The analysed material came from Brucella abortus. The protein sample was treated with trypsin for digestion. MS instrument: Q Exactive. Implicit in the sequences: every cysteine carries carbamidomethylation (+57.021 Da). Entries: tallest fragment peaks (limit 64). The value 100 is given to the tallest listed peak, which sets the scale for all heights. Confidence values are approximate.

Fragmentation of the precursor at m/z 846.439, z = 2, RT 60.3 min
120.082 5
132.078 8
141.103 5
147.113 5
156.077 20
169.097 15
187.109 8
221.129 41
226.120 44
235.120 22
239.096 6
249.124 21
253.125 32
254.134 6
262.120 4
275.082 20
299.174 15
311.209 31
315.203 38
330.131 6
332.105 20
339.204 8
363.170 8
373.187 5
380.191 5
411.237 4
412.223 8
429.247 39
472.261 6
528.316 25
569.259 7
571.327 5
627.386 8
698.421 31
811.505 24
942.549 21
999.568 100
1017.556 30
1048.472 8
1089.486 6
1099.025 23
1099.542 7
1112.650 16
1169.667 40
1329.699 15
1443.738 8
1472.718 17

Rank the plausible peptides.
* TFNCGIGMIAVVNPAK (confidence 0.99)

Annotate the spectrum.
120.082 → imm. F
141.103 → internal PA-CO
147.113 → y1
169.097 → internal PA
221.129 → a2
249.124 → b2
262.120 → internal FN
275.082 → internal NC
315.203 → y3
332.105 → internal NCG
363.170 → b3
411.237 → y4-H2O
412.223 → y4-NH3
429.247 → y4
528.316 → y5
627.386 → y6
698.421 → y7
811.505 → y8
942.549 → y9
999.568 → y10
1048.472 → b10-NH3
1112.650 → y11
1169.667 → y12
1329.699 → y13
1443.738 → y14